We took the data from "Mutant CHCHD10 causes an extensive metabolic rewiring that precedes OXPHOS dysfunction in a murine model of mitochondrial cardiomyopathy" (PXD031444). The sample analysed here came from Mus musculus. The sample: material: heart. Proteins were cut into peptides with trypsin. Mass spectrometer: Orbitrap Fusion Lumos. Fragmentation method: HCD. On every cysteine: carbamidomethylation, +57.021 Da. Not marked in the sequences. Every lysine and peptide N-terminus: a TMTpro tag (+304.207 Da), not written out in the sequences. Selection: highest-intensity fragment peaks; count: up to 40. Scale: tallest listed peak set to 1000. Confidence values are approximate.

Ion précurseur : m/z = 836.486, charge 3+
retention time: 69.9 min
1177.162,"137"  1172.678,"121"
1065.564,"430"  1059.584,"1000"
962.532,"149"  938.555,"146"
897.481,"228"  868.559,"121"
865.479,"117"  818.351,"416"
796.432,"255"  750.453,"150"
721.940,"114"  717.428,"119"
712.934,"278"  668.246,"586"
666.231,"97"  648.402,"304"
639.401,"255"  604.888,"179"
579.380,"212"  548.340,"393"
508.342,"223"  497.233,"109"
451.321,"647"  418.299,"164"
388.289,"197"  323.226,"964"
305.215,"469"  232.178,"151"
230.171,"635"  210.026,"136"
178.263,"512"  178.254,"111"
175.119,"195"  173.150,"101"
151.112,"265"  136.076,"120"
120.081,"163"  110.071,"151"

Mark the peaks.
F immonium = 120.081 | intact tag = 305.215 | y1 = 451.321 | y2 = 579.380 | b5^2 = 604.888 | b6-18^2 = 639.401 | b6^2 = 648.402 | b7-18^2 = 712.934 | b7^2 = 721.940 | y4 = 796.432 | b2 = 868.559 | y5 = 897.481 | y7 = 1065.564

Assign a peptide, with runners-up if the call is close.
MKLNISFPATGCQK [99%]

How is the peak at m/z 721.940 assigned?
The peak at m/z 721.940 belongs to b7^2, i.e. the first 7 residues (MKLNISF), charge 2+.